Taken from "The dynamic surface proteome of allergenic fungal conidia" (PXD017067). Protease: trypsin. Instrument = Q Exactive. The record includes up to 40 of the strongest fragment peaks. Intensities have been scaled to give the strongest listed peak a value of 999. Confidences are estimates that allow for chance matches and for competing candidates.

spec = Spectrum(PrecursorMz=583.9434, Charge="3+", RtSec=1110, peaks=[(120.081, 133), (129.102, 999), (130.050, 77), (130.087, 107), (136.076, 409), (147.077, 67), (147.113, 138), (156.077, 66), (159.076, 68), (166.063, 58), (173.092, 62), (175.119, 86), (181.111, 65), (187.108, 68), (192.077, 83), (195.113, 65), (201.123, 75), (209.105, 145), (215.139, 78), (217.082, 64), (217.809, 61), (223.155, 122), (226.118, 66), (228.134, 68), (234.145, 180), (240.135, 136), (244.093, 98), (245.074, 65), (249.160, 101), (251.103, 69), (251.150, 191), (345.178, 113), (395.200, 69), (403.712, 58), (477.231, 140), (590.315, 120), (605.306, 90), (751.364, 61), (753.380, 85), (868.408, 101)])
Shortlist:
  HLKDEQMDYLNESK (99%)
Bond coverage: 7 of 13 | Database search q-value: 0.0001 | Precursor neutral mass: 1748.808 Da | Termini: one end was not made by the enzyme
Fragment ions:
* 129.102 = y1-H2O
* 136.076 = immonium Y
* 251.150 = b2
* 234.145 = y2
* 477.231 = y4
* 147.113 = y1
* 223.155 = a2
* 590.315 = y5
* 345.178 = y3-H2O
* 130.087 = y1-NH3
* 868.408 = y7
* 605.306 = b5-H2O
* 753.380 = y6
* 173.092 = y3-H2O^2